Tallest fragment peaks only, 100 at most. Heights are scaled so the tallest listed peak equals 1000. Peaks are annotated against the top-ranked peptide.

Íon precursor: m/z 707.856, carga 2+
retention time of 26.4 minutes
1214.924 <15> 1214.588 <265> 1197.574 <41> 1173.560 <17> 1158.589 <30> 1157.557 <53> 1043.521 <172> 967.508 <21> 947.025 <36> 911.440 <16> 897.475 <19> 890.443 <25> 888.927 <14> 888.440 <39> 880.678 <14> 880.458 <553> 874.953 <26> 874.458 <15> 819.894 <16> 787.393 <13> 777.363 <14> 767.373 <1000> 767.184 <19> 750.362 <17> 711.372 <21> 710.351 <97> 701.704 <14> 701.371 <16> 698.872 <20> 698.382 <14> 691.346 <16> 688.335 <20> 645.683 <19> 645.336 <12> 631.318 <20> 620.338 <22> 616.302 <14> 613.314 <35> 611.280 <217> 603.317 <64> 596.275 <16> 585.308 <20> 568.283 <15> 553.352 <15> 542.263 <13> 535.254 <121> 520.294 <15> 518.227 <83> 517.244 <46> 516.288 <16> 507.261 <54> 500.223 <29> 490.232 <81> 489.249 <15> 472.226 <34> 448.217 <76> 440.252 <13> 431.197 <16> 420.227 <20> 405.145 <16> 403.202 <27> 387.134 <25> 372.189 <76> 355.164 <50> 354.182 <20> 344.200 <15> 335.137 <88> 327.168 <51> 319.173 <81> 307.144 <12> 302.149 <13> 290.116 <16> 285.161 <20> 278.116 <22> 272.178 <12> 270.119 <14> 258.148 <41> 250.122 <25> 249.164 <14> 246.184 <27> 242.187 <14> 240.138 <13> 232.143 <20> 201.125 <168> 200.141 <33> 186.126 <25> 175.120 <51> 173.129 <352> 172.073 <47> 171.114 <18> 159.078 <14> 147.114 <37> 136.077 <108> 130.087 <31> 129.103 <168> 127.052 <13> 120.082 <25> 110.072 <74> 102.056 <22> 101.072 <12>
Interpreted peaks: y1 +R (175.120), y2 +G (232.143), y3 +S (319.173), y4 +E (448.217), y5 +Y (611.280), y6 +V (710.351), y7 +G (767.373), y8 +I (880.458), y9 +Y (1043.521), y10 +N (1157.557), y11 +G (1214.588), b2 +SL (201.125), b3 +G (258.148), b4 +N (372.189), b5 +Y (535.254), y3-NH3 (302.149), b3-H2O (240.138), b4-H2O (354.182), b4-NH3 (355.164), b5-H2O (517.244), b5-NH3 (518.227), b6-NH3 (631.318), b7-NH3 (688.335), a2 (173.129), a5 (507.261), int LG (171.114), int GN (172.073), int NY-CO (250.122), int NY (278.116), int GNY (335.137), immonium E (102.056), immonium Y (136.077)
Possible sequences:
1. SLGNYIGVYESGR (prob. 99%)
PTMs: none | Calculated monoisotopic mass: 1413.6888 Da | Intensity explained: 70% | Cleavages seen: 11 of 12 | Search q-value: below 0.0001 | Measured neutral mass: 1413.697 Da | Order taken from the database: S1-L2

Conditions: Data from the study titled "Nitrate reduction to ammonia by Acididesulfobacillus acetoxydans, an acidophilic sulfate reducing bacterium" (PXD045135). Species sampled: Acididesulfobacillus acetoxydans. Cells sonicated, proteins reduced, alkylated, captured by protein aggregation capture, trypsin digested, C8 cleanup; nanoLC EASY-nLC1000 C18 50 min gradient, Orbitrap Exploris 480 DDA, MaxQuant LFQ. The sample: strain: DSM 29876; material: cells; medium: anoxic basal medium with glycerol and yeast extract; time: mid-exponential phase; treatment: nitrate as electron acceptor (20 mM nitrate). Enzyme: trypsin. The peptide ions were fragmented by HCD; the mass spectrometer was Orbitrap Exploris 480.